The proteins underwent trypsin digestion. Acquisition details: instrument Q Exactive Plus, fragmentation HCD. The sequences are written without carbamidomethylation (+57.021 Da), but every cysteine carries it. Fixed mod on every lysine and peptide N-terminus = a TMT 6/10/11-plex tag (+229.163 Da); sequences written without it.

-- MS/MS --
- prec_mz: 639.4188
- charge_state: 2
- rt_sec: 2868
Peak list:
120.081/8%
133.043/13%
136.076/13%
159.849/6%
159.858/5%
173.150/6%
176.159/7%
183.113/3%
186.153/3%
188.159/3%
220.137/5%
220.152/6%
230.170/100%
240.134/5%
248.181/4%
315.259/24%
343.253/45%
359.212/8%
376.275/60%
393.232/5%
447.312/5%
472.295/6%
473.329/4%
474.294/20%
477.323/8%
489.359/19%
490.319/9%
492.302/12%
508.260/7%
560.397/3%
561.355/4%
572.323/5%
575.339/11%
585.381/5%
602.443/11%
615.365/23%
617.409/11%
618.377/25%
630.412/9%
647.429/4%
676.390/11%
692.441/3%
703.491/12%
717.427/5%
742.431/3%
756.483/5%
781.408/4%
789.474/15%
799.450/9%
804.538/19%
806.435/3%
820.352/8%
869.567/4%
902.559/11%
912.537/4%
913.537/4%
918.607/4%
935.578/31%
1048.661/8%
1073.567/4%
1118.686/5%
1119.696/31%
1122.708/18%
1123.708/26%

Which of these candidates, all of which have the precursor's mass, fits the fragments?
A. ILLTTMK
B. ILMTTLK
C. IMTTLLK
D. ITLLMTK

Answer C: IMTTLLK.

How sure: 0.99
Peaks accounted for:
* 230.170 = tag ion
* 376.275 = y1
* 343.253 = b1
* 935.578 = y6
* 315.259 = a1
* 474.294 = b2
* 489.359 = y2
* 804.538 = y5
* 789.474 = b5
* 703.491 = y4
* 902.559 = b6
* 602.443 = y3
* 676.390 = b4
* 575.339 = b3
* 630.412 = p-H2O 2+